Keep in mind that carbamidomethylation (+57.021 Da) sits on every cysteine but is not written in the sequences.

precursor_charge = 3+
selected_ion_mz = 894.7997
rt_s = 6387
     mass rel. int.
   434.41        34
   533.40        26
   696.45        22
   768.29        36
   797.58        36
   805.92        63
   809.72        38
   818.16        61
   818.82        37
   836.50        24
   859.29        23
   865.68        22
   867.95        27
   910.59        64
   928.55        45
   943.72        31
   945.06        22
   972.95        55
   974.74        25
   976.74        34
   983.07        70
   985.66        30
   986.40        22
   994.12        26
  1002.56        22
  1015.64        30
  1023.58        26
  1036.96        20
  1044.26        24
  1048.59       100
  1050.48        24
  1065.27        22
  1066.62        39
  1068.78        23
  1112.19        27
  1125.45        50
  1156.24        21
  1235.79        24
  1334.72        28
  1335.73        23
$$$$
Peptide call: YSPNCTILVVSNPVDILTYVTWK
Posterior probability: 99%
Alternatives: none
Monoisotopic mass: 2681.3775 Da | Error: -0.1 ppm | Share of listed intensity explained: 47% | Taxon: Gallus gallus | Stretches of unproven order: Y1-I7, S11-N12, P13-D15, T21-K23
Fragment ions:
434.41 → y3+
533.40 → y4+
696.45 → y5+
768.29 → y13++
797.58 → y6+
818.16 → y14++
836.50 → b7+
867.95 → y15++
910.59 → y7+
943.72 → b17++
994.12 → b18++
1023.58 → y8+
1048.59 → b9+
1066.62 → b19-H2O++
1125.45 → b20++
1334.72 → y11+
1335.73 → y11+ iso1

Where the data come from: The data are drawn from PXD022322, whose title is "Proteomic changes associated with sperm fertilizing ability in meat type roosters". The sample was taken from Gallus gallus. Conditions of this sample: material: spermatozoa. The peptides result from digestion with trypsin. Data were collected on LTQ Orbitrap Velos. The fragment scans are low resolution (about ±0.5 m/z).